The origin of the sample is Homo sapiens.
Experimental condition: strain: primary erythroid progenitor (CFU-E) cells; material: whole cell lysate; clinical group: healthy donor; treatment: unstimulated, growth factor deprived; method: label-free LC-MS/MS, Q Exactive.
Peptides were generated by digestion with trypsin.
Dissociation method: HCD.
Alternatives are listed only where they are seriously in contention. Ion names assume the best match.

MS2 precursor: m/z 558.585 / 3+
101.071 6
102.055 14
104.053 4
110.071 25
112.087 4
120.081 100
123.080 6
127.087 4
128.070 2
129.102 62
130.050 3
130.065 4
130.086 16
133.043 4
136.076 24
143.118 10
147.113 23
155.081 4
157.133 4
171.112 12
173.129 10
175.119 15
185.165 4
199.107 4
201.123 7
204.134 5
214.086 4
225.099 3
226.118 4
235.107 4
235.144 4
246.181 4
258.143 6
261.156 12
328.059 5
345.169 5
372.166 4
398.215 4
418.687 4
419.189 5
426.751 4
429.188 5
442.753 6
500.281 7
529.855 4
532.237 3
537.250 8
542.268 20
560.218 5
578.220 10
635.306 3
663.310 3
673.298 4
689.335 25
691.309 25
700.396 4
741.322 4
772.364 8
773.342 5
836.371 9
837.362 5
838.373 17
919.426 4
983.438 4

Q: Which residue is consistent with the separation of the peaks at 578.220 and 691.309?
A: The gap is 113.089, which matches leucine or isoleucine (L/I), residue mass 113.084.

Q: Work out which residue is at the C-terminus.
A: That is lysine (K).

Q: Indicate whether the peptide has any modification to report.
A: Yes. Present: carbamidomethylation on C4 and oxidation on M8.

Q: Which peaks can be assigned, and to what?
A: 147.113 (y1), 261.156 (y2), 398.215 (y3), 542.268 (y5), 689.335 (y6), 345.169 (y6²⁺), 836.371 (y7), 418.687 (y7²⁺), 983.438 (y8), 578.220 (b5), 691.309 (b6), 838.373 (b7), 129.102 (y1-H2O), 130.086 (y1-NH3), 199.107 (b2-NH3), 560.218 (b5-H2O), 673.298 (b6-H2O), 663.310 (a6), 537.250 (parent-CH4SO³⁺), 173.129 (int. SL-CO), 201.123 (int. SL), 225.099 (int. SH), 429.188 (int. FGSH), 104.053 (immonium M), 110.071 (immonium H), 120.081 (immonium F), 133.043 (immonium C(cam))

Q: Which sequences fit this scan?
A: {"KSDC(+57.02)SLFM(+15.99)FGSHNK": "99%"}